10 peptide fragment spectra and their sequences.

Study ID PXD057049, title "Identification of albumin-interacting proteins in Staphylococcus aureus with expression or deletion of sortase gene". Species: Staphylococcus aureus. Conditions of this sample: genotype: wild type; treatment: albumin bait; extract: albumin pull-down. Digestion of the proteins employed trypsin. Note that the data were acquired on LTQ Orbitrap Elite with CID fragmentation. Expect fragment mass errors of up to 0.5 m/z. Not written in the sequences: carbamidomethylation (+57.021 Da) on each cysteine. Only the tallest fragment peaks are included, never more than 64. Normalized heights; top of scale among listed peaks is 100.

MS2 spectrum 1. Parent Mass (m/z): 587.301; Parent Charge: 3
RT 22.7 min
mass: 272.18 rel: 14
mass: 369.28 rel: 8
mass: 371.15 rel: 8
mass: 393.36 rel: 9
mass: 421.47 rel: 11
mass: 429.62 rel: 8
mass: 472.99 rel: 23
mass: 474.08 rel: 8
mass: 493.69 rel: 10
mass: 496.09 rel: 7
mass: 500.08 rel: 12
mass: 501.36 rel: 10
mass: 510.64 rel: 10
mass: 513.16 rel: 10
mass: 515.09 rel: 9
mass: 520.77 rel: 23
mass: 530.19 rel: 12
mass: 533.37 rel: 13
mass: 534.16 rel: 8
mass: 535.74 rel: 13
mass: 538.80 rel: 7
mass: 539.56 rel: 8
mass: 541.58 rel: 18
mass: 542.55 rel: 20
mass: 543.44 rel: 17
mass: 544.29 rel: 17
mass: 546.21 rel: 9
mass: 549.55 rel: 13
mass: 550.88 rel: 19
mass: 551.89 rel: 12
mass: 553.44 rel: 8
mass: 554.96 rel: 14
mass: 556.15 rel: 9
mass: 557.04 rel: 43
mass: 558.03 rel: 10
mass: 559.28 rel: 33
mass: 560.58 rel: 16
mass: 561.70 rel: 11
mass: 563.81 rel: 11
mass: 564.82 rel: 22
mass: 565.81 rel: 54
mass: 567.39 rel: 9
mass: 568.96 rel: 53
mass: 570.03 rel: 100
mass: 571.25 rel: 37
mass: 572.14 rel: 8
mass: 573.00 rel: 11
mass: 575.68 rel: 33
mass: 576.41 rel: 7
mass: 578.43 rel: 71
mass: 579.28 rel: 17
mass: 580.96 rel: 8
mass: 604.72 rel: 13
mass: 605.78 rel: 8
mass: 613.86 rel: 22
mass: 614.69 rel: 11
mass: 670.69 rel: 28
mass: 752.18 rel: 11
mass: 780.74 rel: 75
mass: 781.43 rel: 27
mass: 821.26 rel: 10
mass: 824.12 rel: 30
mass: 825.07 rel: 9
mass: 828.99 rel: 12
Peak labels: y3 = 369.28; y10^2 = 557.04; y11^2 = 613.86; y12^2 = 670.69; y13^2 = 752.18; y14^2 = 780.74; y15^2 = 824.12
Peptide: LSGYINSYGVHSIHGR (99%)
Bonds covered: 7 of 15

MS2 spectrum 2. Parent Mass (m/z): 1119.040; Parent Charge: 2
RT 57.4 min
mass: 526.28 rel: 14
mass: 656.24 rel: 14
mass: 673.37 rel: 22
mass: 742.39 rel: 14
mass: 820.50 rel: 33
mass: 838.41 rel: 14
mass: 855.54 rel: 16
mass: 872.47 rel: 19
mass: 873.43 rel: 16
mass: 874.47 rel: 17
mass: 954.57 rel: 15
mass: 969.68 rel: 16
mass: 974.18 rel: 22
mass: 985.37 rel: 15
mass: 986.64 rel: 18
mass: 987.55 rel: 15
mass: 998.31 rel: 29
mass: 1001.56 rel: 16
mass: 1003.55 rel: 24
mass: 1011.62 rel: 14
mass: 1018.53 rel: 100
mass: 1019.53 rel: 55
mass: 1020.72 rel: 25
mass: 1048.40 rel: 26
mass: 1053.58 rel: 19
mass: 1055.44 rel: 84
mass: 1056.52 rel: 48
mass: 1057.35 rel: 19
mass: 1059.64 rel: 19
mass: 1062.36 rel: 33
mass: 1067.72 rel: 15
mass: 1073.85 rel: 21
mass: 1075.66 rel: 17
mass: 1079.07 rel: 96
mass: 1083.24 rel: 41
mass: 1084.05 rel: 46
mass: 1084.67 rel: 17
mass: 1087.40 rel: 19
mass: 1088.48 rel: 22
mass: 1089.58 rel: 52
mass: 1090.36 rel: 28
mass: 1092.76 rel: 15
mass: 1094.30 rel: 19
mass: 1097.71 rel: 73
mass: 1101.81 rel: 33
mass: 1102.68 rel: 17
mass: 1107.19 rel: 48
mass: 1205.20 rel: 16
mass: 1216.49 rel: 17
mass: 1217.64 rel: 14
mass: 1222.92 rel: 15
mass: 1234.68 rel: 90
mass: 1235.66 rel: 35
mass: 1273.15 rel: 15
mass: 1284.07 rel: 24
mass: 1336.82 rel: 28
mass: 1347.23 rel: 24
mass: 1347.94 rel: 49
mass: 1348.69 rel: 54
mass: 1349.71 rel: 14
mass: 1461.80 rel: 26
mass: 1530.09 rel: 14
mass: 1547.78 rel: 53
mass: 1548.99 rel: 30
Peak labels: y4 = 526.28; y6 = 820.50; y8 = 1018.53; y10 = 1234.68; y11 = 1347.94; y13 = 1547.78; y17^2 = 998.31; y18^2 = 1062.36; b9 = 1003.55; y8-17 = 1001.56; b8-18 = 872.47; b9-17 = 986.64; y5 or b6-17 = 673.37; y8 iso1 = 1019.53; y10 iso1 = 1235.66
Peptide: NQYGNLSLLDTPTFFFGM(ox)R (99%)
Bonds covered: 8 of 18

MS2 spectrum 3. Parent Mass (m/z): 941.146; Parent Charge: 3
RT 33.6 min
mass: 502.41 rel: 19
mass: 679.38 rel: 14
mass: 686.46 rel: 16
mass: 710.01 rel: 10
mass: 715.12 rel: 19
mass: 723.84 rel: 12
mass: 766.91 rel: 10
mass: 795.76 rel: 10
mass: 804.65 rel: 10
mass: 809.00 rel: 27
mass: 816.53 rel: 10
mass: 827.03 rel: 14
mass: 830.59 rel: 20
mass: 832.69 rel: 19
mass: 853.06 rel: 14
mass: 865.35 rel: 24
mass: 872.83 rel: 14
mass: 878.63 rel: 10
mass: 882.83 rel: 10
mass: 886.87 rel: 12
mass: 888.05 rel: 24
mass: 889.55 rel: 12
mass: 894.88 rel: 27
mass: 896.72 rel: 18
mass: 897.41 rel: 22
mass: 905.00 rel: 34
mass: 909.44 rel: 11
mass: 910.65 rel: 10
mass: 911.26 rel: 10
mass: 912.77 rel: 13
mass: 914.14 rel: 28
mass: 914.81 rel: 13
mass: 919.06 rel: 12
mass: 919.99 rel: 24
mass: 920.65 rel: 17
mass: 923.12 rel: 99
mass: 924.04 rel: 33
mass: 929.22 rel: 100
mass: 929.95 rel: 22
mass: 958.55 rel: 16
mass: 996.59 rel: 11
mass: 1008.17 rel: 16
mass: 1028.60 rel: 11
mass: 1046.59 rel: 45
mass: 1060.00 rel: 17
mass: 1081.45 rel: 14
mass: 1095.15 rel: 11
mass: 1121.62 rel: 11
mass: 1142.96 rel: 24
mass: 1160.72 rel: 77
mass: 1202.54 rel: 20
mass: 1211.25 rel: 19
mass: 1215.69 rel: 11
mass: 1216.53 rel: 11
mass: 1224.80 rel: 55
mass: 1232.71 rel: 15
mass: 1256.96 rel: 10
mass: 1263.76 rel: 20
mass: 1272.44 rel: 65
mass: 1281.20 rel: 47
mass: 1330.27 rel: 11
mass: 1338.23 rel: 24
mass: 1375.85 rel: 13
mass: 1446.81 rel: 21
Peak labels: y4 = 502.41; y6 = 686.46; y8 = 830.59; y10 = 1046.59; y11 = 1160.72; y13 = 1375.85; y15^2 = 795.76; y22^2 = 1211.25; b11 = 1232.71; b13 = 1446.81; b18^2 = 996.59; b23^2 = 1224.80; b24^2 = 1281.20; b25^2 = 1338.23; y10-18 = 1028.60; b13-18^2 = 715.12; b21-18^2 = 1095.15; b24-18^2 = 1272.44; b11-17 or b23-18^2 = 1215.69
Peptide: SLTVPIKNSYEDVNTNTDGSALQINK (90%)
Bonds covered: 11 of 25

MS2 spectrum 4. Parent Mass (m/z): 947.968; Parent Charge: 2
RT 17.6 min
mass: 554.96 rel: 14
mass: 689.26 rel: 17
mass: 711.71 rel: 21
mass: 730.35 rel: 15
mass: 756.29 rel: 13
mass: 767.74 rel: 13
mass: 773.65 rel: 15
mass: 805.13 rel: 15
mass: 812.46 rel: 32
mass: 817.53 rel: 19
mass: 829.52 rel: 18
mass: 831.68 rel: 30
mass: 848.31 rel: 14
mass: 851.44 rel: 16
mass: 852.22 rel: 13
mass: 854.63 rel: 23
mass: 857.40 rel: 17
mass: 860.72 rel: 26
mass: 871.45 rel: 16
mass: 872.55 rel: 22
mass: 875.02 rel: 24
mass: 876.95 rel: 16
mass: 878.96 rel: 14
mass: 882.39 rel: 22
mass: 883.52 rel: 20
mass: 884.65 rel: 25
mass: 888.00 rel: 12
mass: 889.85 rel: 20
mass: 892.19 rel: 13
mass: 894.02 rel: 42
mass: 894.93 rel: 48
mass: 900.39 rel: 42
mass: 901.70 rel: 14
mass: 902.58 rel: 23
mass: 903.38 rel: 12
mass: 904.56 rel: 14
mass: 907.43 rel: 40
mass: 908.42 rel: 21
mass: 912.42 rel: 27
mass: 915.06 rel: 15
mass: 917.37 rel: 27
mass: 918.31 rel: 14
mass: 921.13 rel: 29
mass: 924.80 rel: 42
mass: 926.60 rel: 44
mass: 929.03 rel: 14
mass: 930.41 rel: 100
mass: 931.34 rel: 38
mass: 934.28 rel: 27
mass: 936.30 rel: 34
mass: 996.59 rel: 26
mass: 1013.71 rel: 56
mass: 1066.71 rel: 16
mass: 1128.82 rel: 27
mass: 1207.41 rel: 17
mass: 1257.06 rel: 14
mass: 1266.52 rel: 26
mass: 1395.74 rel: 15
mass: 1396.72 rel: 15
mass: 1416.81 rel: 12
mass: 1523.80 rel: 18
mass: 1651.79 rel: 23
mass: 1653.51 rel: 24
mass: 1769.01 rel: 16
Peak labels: y7 = 829.52; y8 = 900.39; y9 = 1013.71; y10 = 1128.82; y12 = 1416.81; y13^2 = 773.65; b7 = 882.39; b11 = 1266.52; b12 = 1395.74; b13 = 1523.80; b14 = 1651.79; y7-17 = 812.46; y9-17 = 996.59; b12 iso1 = 1396.72
Peptide: YADECKDIATVEQKPK (99%)
Bonds covered: 10 of 15

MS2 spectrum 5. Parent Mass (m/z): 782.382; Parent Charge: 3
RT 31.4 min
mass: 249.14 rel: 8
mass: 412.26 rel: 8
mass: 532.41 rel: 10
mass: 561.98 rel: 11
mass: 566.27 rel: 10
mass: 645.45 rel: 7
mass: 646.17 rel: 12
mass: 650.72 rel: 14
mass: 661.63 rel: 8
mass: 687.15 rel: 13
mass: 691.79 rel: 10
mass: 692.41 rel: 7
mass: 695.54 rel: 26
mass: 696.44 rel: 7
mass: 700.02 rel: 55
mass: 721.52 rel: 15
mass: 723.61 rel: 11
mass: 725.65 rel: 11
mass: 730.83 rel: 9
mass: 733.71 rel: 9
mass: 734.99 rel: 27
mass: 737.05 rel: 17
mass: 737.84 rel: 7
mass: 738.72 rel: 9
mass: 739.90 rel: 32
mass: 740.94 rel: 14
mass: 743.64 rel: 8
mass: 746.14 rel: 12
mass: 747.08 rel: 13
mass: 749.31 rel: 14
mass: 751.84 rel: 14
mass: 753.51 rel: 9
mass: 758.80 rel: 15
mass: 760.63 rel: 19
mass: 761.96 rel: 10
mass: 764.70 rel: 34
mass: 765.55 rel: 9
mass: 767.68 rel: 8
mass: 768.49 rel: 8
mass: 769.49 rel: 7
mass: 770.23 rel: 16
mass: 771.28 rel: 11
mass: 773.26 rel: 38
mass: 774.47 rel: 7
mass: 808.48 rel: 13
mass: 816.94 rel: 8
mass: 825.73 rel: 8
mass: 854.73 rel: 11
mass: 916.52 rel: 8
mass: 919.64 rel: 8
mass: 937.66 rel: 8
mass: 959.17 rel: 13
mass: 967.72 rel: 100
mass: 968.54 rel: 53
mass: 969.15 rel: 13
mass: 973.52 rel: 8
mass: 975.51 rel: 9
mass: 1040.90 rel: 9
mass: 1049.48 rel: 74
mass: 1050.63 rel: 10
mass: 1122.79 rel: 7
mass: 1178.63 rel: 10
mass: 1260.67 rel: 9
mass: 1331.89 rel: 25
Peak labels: y5 = 532.41; y6 = 695.54; y7 = 808.48; y9^2 = 561.98; y14^2 = 854.73; y16^2 = 967.72; y16^3 = 645.45; y17^2 = 1049.48; y17^3 = 700.02; b2 = 249.14; b3 = 412.26; b13^2 = 825.73; b13-18^2 = 816.94
Peptide: TFYPEARNEDWQLYTAGKR (90%)
Bonds covered: 7 of 18

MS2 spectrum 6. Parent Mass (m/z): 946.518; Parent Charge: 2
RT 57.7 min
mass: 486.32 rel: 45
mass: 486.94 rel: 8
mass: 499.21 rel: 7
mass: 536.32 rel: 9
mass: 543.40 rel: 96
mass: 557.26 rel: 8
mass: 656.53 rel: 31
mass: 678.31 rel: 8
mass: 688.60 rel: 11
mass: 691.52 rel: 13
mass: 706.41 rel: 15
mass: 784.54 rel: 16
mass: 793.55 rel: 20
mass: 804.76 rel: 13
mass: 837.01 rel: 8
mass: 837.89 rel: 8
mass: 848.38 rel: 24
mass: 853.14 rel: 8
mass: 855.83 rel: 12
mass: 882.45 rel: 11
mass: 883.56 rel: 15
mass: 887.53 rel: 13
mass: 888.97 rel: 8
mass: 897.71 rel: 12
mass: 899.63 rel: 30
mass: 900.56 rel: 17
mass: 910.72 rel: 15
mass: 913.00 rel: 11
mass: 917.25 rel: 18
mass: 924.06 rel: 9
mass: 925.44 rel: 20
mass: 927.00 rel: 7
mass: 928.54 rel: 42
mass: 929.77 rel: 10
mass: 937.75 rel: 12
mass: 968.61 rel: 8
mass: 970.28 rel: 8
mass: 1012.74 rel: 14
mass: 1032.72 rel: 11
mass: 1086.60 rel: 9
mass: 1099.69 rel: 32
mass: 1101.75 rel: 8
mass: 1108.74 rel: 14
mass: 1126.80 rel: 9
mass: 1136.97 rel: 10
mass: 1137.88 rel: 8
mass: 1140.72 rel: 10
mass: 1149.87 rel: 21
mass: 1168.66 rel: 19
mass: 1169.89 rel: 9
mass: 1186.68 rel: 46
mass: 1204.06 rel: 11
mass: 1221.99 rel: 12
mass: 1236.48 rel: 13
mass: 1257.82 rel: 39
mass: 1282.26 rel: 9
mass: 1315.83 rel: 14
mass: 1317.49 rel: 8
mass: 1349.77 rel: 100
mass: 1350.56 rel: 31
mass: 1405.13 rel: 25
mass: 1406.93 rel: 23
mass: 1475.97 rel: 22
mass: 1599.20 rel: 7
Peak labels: y4 = 486.32; y5 = 543.40; y6 = 656.53; y7 = 784.54; y8 = 899.63; y9 = 1012.74; y10 = 1099.69; y11 = 1186.68; y12 = 1257.82; y14 = 1475.97; b7 = 706.41; b8 = 793.55; b11 = 1108.74; b13 = 1349.77; b14 = 1406.93; p-18^2 = 937.75; y8 iso1 = 900.56
Peptide: FGLVAFASSLDQIGPLTR (99%)
Bonds covered: 10 of 17

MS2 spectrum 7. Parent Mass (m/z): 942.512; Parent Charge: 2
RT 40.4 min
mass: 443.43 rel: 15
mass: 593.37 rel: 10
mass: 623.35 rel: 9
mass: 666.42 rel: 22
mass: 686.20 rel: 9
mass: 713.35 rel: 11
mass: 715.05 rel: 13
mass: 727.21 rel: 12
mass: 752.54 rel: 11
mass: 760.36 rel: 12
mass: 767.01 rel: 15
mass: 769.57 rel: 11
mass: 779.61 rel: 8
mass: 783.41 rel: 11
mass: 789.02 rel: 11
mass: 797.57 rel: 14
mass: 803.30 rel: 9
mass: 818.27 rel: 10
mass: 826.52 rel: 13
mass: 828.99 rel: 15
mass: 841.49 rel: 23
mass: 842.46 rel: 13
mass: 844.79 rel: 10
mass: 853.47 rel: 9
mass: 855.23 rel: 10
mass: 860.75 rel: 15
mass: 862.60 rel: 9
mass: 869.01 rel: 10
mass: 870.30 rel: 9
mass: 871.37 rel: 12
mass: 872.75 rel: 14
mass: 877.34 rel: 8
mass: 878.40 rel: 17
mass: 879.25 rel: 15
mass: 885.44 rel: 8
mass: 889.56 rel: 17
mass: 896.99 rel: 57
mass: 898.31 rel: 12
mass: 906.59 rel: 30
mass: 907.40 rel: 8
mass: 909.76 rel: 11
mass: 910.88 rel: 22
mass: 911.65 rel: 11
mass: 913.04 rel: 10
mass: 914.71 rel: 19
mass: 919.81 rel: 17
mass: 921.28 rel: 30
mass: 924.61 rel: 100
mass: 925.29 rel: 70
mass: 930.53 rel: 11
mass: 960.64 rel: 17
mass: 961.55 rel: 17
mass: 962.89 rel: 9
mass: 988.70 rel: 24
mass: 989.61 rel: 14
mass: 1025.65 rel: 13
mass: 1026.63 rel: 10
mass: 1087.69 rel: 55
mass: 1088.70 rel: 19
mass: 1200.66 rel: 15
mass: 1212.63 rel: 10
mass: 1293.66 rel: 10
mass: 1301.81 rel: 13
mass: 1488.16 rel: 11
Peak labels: y4 = 443.43; y8 = 841.49; y9 = 988.70; y10 = 1087.69; y11 = 1200.66; y12 = 1301.81; b8 = 797.57; b7-18 = 666.42; b8-18 = 779.61; b10-18 = 1025.65; a8 = 769.57; y8 iso1 = 842.46; y9 iso1 = 989.61; b10-18 iso1 = 1026.63; y10 iso1 = 1088.70
Peptide: LLGIDATIVM(ox)PETAPQAK (90%)
Bonds covered: 6 of 17

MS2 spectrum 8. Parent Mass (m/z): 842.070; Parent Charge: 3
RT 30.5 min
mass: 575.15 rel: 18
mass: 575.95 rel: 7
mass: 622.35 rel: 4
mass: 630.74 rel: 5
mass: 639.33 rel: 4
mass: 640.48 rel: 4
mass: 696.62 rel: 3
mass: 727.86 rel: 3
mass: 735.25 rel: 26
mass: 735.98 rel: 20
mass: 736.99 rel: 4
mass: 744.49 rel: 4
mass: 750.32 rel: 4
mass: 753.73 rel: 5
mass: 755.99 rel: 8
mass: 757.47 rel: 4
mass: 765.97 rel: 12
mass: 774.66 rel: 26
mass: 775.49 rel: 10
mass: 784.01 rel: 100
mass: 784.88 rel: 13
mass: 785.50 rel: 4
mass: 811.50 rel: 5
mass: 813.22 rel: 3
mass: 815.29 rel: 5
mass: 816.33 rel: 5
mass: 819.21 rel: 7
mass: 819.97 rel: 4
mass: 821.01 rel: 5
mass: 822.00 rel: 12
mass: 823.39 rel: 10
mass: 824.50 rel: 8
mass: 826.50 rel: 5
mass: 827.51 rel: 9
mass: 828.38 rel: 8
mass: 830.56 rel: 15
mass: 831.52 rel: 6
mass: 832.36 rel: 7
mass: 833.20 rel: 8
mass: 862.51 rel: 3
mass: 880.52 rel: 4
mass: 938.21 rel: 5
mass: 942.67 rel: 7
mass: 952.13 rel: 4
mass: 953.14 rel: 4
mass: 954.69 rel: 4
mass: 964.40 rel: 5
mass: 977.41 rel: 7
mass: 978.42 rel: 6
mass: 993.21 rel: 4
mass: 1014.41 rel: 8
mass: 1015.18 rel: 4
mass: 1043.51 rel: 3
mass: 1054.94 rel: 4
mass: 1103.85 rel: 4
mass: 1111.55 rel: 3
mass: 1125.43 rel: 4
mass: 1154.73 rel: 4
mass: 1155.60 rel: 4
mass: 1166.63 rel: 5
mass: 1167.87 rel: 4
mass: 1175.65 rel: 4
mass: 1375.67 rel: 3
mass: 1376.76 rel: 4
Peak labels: y5 = 622.35; y7 = 880.52; y9^2 = 575.15; y12^2 = 774.66; b10 = 977.41; b13 = 1375.67; b17^2 = 952.13; b21^2 = 1175.65; b21^3 = 784.01; b14-18^2 = 735.98
Peptide: AGMGYTGSHDLRELREEAQFTR (90%)
Bonds covered: 5 of 21

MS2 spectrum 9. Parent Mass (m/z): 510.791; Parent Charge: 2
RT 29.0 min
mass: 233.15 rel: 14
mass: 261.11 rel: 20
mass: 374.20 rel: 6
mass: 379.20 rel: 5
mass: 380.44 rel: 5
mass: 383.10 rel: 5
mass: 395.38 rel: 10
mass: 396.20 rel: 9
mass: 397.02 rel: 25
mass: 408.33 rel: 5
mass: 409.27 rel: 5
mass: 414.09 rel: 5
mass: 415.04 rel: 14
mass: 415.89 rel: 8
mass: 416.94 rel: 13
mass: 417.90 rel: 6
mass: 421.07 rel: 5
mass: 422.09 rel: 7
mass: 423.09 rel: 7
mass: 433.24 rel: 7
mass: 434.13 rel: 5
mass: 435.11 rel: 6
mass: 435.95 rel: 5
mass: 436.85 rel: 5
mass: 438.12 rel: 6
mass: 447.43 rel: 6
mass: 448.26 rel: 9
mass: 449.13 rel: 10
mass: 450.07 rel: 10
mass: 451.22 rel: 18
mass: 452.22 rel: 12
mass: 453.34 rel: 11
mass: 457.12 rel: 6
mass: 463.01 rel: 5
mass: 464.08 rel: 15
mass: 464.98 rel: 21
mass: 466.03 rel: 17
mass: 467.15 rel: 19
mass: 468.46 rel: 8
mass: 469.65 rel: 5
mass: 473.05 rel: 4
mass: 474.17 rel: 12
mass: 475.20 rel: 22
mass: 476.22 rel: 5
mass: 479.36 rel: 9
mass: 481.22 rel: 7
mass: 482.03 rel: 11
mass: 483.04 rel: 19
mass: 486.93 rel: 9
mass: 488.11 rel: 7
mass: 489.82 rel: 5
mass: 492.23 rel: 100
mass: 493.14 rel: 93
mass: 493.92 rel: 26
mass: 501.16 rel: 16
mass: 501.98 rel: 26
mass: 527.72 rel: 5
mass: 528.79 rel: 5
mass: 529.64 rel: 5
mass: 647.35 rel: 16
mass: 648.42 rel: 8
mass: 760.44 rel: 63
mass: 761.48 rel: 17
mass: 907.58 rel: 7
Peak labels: y6 = 647.35; y7 = 760.44; y8 = 907.58; b2 = 261.11; b3 = 374.20; a2 = 233.15; p-18^2 = 501.98; y6 iso1 = 648.42; y7 iso1 = 761.48
Peptide: IFINEIGSK (90%)
Bonds covered: 3 of 8

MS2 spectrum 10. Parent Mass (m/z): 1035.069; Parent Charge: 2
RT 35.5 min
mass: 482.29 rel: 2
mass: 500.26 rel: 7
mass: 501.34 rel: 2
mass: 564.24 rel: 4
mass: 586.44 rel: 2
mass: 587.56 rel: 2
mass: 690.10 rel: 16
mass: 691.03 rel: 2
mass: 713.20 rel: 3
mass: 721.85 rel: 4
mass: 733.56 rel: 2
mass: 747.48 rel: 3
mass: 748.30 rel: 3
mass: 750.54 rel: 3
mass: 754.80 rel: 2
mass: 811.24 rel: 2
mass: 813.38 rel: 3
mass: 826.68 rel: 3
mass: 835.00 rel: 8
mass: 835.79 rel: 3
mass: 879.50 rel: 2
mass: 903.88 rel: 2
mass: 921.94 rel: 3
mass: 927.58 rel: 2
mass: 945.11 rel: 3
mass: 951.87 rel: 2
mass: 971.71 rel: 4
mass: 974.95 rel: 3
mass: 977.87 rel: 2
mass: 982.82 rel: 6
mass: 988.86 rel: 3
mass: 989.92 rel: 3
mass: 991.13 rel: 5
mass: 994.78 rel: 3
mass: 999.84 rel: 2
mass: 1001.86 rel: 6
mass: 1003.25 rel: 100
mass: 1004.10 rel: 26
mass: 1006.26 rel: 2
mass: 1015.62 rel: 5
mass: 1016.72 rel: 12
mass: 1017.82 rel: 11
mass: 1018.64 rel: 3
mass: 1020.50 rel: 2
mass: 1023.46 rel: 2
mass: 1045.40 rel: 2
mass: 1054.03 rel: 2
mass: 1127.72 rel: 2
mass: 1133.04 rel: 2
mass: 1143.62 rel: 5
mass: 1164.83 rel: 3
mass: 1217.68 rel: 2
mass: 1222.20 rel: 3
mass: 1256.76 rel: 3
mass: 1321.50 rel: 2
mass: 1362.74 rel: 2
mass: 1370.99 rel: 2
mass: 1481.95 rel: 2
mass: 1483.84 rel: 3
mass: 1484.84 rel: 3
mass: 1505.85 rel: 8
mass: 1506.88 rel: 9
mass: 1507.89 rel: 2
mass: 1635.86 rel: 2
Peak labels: y5 = 586.44; y9 = 1015.62; y10 = 1143.62; y11 = 1256.76; y15^2 = 835.00; b14 = 1483.84; b16-18 = 1635.86; b14 iso1 = 1484.84
Peptide: ATIDGLQNLKNAEDVAKLR (90%)
Bonds covered: 5 of 18